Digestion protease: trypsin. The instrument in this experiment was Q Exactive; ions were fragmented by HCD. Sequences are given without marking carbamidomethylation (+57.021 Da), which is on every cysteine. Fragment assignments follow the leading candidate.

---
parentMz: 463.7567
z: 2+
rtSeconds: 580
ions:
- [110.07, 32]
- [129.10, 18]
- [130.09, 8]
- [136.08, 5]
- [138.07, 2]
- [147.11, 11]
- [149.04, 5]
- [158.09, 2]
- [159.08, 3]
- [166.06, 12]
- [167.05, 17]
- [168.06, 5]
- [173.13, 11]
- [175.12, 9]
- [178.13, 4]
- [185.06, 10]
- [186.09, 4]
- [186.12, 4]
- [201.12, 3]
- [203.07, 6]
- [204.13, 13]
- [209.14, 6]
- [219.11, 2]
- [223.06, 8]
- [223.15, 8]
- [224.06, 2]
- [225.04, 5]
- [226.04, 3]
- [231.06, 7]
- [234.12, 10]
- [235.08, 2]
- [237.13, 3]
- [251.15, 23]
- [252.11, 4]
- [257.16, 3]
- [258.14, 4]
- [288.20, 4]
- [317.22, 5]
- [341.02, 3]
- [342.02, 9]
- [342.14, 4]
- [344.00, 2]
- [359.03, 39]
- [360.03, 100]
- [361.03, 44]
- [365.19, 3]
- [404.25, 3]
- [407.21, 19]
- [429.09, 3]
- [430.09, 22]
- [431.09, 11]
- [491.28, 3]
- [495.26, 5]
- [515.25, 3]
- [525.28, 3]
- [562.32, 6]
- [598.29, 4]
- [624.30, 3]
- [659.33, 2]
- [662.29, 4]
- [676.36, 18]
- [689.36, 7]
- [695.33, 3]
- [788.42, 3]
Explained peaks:
| m/z | ion |
|---|---|
| 147.11 | y1 |
| 204.13 | y2 |
| 317.22 | y3 |
| 404.25 | y4 |
| 491.28 | y5 |
| 562.32 | y6 |
| 676.36 | y7 |
| 407.21 | y8^2 |
| 251.15 | b2 |
| 365.19 | b3 |
| 129.10 | y1-H2O |
| 130.09 | y1-NH3 |
| 186.12 | y2-H2O |
| 659.33 | y7-NH3 |
| 223.15 | a2 |
| 258.14 | internal SLG |
| 110.07 | imm(H) |
Possible peptides:
1. LHNASSLGK [0.99]
Molecular formula: C39H67N13O13
Theoretical neutral mass: 925.4981 Da
Precursor mass error: +0.8 ppm
Matched intensity: 30%
Bonds covered: 8 of 8
Measured neutral mass: 925.499 Da